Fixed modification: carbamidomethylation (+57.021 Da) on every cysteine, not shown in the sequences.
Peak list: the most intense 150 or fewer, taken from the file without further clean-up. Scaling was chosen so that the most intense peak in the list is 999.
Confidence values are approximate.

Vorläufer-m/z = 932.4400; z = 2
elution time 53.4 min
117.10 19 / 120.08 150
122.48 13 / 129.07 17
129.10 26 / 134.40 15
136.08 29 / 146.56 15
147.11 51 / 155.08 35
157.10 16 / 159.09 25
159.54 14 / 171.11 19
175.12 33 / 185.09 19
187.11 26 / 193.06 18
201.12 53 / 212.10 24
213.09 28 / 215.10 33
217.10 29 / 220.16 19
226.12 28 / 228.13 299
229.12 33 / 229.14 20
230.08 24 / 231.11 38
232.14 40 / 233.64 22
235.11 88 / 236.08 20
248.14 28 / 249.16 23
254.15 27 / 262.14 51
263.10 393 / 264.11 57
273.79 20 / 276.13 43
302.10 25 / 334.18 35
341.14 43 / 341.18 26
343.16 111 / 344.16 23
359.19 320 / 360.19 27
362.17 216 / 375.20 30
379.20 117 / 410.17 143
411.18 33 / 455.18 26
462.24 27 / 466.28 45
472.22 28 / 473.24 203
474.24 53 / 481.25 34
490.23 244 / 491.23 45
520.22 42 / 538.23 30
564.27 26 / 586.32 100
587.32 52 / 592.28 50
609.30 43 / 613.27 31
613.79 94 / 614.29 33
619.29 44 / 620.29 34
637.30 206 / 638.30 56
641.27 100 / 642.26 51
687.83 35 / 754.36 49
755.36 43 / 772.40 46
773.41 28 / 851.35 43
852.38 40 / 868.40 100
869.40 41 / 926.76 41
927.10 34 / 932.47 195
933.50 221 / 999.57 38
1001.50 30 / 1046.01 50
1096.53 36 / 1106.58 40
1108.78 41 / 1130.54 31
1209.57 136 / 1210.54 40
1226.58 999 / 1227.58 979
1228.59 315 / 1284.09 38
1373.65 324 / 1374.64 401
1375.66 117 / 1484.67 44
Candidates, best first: {"FDVQFPENNWINPDK isolated at M+1": "90%"}
Mods: none
Elemental formula: C86H119N21O26
Monoisotopic mass: 1861.8635 Da
Intensity explained: 71%
Source protein: DnaJ homolog subfamily A member 2 (DNAJA2, O60884)
Stretches of unproven order: F1-D2, P6-N9
Peak annotations: 147.11 = y1, 262.14 = y2, 359.19 = y3, 473.24 = y4, 586.32 = y5, 772.40 = y6, 1226.58 = y10, 613.79 = y10^2, 1373.65 = y11, 263.10 = b2, 362.17 = b3, 490.23 = b4, 637.30 = b5, 129.10 = y1-H2O, 341.18 = y3-H2O, 1484.67 = y12-NH3, 472.22 = b4-H2O, 619.29 = b5-H2O, 235.11 = a2, 334.18 = a3, 609.30 = a5, 185.09 = int(PD-CO), 187.11 = int(DV-CO), 212.10 = int(NP), 213.09 = int(PD), 215.10 = int(DV), 228.13 = int(VQ), 248.14 = int(QF-CO), 276.13 = int(QF), 341.14 = int(PEN), 343.16 = int(DVQ), 375.20 = int(VQF), 120.08 = Imm-F, 159.09 = Imm-W, 229.14 = int(VQ)+i, 264.11 = b2+i, 360.19 = y3+i, 474.24 = y4+i, 491.23 = b4+i, 587.32 = y5+i, 614.29 = y10^2+i, 620.29 = b5-H2O+i, 638.30 = b5+i, 1227.58 = y10+i, 1228.59 = y10+2i, 1374.64 = y11+i, 1375.66 = y11+2i

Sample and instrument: The origin of the sample is Homo sapiens. The digesting enzyme was trypsin. Tandem mass spectra were obtained by HCD.